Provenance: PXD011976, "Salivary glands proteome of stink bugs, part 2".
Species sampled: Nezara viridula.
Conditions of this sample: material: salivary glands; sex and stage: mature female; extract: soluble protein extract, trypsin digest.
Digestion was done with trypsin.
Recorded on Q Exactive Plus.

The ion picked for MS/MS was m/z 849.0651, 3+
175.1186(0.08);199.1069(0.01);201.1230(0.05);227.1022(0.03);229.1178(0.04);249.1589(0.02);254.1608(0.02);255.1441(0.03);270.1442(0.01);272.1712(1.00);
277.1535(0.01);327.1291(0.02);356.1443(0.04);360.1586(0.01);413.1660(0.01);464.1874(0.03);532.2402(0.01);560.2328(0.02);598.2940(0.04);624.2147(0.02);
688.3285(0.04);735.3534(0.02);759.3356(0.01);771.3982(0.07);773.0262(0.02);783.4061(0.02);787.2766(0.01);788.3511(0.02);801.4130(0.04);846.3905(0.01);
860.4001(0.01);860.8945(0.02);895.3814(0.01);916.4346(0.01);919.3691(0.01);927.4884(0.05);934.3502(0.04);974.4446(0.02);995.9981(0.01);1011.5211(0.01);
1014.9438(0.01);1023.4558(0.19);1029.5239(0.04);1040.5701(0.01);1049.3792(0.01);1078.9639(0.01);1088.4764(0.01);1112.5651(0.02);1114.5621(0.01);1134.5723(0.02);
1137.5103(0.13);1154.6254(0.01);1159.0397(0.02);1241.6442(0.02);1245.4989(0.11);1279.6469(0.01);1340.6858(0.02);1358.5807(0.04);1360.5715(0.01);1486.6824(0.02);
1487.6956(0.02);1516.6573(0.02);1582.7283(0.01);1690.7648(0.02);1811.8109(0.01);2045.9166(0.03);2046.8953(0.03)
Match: VEPEEGFKLPVDFYC(cam)HPNDPR
Estimated confidence: 99%
Mods: carbamidomethylation on C15; Elemental formula: C115H165N29O35S; Calculated mass: 2544.1744 Da; Precursor mass error: -0.3 ppm; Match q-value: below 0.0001; Taxon: Nezara viridula; Observed mass: 2544.173 Da
Explained peaks:
- y1, 175.1186
- y2, 272.1712
- y5, 598.2940
- y6, 735.3534
- y7, 895.3814
- y12, 1516.6573
- y19++, 1159.0397
- y19+++, 773.0262
- b2, 229.1178
- b7, 788.3511
- b8, 916.4346
- b9, 1029.5239
- b16++, 974.4446
- b19++, 1137.5103
- y2-H2O, 254.1608
- y2-NH3, 255.1441
- b9-H2O, 1011.5211
- a2, 201.1230
- internal EP-CO, 199.1069
- internal EP, 227.1022
- internal PND, 327.1291
- internal EPE, 356.1443
- internal PEEG, 413.1660
- internal HPND, 464.1874
- internal PEEGF, 560.2328
- internal PEEGFK, 688.3285